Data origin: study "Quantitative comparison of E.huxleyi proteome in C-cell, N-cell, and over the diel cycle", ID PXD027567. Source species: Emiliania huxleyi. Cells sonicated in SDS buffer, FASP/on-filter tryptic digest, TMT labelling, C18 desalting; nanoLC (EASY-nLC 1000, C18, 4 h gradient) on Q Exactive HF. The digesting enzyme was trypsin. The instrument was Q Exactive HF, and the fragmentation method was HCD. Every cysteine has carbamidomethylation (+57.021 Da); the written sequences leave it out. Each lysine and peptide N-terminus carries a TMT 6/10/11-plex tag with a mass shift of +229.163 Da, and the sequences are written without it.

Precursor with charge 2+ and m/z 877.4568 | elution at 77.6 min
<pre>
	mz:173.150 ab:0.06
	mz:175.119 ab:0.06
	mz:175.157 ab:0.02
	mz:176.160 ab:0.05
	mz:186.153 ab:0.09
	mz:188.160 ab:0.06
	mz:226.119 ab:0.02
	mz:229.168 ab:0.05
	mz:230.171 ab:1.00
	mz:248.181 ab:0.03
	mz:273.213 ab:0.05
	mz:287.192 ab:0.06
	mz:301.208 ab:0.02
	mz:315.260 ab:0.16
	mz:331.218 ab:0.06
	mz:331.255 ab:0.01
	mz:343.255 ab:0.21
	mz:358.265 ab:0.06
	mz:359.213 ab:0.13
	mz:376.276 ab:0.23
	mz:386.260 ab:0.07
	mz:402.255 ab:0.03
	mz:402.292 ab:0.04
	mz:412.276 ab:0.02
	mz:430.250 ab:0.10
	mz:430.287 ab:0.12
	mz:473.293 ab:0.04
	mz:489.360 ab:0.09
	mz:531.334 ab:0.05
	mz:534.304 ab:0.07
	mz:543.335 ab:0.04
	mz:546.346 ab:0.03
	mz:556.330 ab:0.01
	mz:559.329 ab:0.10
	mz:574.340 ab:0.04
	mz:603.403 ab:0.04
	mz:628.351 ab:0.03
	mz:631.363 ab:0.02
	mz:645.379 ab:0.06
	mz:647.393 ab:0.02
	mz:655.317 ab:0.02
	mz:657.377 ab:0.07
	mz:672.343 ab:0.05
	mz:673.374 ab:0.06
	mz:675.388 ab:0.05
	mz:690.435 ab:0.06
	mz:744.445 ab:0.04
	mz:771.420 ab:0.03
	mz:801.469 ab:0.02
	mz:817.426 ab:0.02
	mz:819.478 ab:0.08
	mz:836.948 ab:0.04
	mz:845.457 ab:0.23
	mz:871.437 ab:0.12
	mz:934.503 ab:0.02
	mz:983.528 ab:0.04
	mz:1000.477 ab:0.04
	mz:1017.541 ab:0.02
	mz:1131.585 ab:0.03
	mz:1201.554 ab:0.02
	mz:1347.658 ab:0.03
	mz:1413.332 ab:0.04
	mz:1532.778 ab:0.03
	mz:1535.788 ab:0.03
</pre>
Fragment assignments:
tag ion: 230.171
a1: 315.260
b1: 343.255
y1-18: 358.265
y1: 376.276
a2: 402.292
b2-18: 412.276
b2: 430.287
y2: 489.360
a3: 531.334
b3: 559.329
y3: 603.403
a4: 645.379
b4: 673.374
y4: 690.435
y5-18: 801.469
y5: 819.478
prec-64^2: 845.457
b6-64: 871.437
y6: 934.503
b7-64: 1000.477
y7-64: 1017.541
y8-64: 1131.585
b9-64: 1201.554
y10-64: 1347.658
Likeliest peptide: LSENM(+15.99)DESNLK [0.99]
Modified residues: oxidation on M5 | Formula: C67[13C]8H126N16[15N]2O27S | Explained intensity: 63% | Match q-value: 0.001 | Protein: Light harvesting protein (Lhcf7, R1DY94) | Neutral mass: 1752.899 Da | Order not shown by the fragments: none